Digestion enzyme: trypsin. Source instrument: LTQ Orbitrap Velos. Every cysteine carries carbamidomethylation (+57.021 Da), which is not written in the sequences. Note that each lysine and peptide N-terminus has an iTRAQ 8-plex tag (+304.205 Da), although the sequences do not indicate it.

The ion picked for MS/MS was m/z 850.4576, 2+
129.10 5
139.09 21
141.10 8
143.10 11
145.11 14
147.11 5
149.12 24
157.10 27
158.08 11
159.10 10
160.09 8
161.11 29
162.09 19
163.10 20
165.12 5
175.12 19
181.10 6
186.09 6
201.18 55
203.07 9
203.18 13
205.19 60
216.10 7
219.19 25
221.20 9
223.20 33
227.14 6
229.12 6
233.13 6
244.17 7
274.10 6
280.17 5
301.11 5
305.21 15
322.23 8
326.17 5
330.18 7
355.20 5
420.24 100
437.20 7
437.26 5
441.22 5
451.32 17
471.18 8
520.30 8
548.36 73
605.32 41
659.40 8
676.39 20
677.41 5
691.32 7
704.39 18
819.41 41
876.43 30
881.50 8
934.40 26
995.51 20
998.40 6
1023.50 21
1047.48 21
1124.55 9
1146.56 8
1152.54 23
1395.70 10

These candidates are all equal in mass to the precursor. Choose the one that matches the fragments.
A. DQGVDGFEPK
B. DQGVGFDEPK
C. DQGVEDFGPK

The answer is DQGVDGFEPK, option A.

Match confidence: 0.99
Ion assignments:
| m/z | ion |
|---|---|
| 305.21 | whole tag |
| 420.24 | b1 |
| 451.32 | y1 |
| 520.30 | a2 |
| 548.36 | y2 |
| 605.32 | b3 |
| 659.40 | y3-H2O |
| 676.39 | a4 |
| 677.41 | y3 |
| 704.39 | b4 |
| 819.41 | b5 |
| 876.43 | b6 |
| 881.50 | y5 |
| 995.51 | a7 |
| 1023.50 | b7 |
| 1124.55 | a8 |
| 1152.54 | b8 |